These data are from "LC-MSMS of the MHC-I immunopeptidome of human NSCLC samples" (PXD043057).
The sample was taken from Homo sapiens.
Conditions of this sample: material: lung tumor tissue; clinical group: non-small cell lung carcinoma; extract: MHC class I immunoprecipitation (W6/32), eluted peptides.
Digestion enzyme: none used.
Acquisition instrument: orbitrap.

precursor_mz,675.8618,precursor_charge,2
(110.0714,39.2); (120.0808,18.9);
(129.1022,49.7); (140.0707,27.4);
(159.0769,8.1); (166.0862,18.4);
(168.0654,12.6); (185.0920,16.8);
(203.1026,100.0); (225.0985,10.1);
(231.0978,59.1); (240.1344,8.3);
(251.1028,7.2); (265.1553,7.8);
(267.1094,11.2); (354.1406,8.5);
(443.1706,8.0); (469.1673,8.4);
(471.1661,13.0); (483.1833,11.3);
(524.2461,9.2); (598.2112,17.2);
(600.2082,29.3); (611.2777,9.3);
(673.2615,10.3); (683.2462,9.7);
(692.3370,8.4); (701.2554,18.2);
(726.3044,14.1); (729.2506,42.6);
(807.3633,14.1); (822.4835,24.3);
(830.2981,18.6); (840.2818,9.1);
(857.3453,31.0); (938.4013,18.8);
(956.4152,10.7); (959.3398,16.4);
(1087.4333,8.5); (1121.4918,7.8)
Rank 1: DYLHSGKIVYR [0.60] / KDANKSEISLVF [0.05]
Neutral mass: 1349.709 Da
Peak assignments for the leading candidate:
mz,ion
110.0714,imm. H
822.4835,y7
251.1028,a2
Probably mixed in: TEMDSHEEKVF, charge 2, m/z 676.30; its peaks: y1 166.0862, b2 231.0978, y2 265.1553, b6 701.2554, b7 830.2981, b8 959.3398, b9 1087.4333, y9 1121.4918